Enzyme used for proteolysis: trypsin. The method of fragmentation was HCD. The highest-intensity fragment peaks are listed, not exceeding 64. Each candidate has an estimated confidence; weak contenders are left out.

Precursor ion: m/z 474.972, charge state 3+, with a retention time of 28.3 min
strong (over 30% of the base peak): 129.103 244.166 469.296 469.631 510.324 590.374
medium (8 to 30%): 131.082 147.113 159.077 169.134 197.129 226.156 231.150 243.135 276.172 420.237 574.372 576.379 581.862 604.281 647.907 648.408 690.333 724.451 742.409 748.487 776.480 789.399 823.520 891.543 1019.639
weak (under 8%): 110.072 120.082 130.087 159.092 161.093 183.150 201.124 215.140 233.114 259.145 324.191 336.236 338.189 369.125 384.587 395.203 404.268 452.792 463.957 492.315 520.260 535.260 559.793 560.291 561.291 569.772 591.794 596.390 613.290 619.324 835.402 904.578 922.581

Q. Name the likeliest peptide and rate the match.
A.
1. KFKPVVQRPVPK	0.99

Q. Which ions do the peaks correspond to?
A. 147.113: y1, 244.166: y2, 596.390: y5, 724.451: y6, 823.520: y7, 922.581: y8, 1019.639: y9, 510.324: y9^2, 574.372: y10^2, 647.907: y11^2, 276.172: b2, 404.268: b3, 492.315: b8^2, 590.374: b10^2, 129.103: y1-H2O, 130.087: y1-NH3, 226.156: y2-H2O, 259.145: b2-NH3, 581.862: b10-NH3^2, 469.296: precursor-NH3^3, 120.082: imm(F), 469.631: precursor-NH3^3 isotope, 648.408: y11^2 isotope